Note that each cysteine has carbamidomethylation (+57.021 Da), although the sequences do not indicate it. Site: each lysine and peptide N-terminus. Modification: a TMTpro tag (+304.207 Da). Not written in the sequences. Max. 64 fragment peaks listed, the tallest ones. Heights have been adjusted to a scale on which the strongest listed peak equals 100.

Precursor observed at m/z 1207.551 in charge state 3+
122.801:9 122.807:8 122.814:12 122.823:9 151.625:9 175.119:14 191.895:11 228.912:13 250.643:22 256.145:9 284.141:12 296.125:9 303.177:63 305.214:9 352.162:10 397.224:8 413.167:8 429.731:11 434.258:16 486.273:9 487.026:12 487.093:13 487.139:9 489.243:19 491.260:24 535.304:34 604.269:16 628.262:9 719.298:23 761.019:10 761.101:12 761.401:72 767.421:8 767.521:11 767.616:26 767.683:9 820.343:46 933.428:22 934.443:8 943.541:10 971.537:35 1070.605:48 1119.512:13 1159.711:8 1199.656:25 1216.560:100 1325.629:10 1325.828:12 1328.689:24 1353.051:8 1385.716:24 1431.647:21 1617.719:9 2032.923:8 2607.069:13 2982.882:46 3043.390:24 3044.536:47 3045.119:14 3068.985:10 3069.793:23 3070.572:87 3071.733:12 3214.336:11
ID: ETPEPLVEEGPQS(+79.97)PEGESQPWLTDDADQR
ID confidence: high, 99%
PTMs: phosphorylation on S13
Elemental formula: C145[13C]7H232N37[15N]2O61P
Calculated monoisotopic mass: 3619.6164 Da
Source protein: Capping protein-inhibiting regulator of actin dynamics (Cracd, Q5PR69)
Residues: 481-509
Species: Mus musculus
Fragment annotation:
122.801 9 ?
122.807 8 ?
122.814 12 ?
122.823 9 ?
151.625 9 ?
175.119 14 y1
191.895 11 ?
228.912 13 ?
250.643 22 ?
256.145 9 internal-PW-CO
284.141 12 internal-PW
296.125 9 ?
303.177 63 y2
305.214 9 intact tag
352.162 10 ?
397.224 8 internal-PWL
413.167 8 internal-EEGP
429.731 11 ?
434.258 16 b1
486.273 9 ?
487.026 12 ?
487.093 13 ?
487.139 9 ?
489.243 19 y4
491.260 24 ?
535.304 34 b2
604.269 16 y5
628.262 9 internal-PEGESQ
719.298 23 y6
761.019 10 ?
761.101 12 ?
761.401 72 b4
767.421 8 ?
767.521 11 ?
767.616 26 ?
767.683 9 ?
820.343 46 y7
933.428 22 y8
934.443 8 ?
943.541 10 a6
971.537 35 b6
1070.605 48 b7
1119.512 13 y9
1159.711 8 ?
1199.656 25 b8
1216.560 100 y10
1325.629 10 ?
1325.828 12 ?
1328.689 24 b9
1353.051 8 ?
1385.716 24 b10
1431.647 21 y12
1617.719 9 y14
2032.923 8 ?
2607.069 13 ?
2982.882 46 ?
3043.390 24 ?
3044.536 47 ?
3045.119 14 ?
3068.985 10 ?
3069.793 23 ?
3070.572 87 ?
3071.733 12 ?
3214.336 11 ?

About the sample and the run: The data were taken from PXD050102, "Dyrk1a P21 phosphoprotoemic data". This one is from Mus musculus. Conditions of this sample: material: whole brain; time: postnatal day 21; extract: phosphopeptide immunoaffinity enrichment. The peptides come from proteins digested with trypsin. The fragmentation method was HCD, and the measurements were made on Orbitrap Fusion.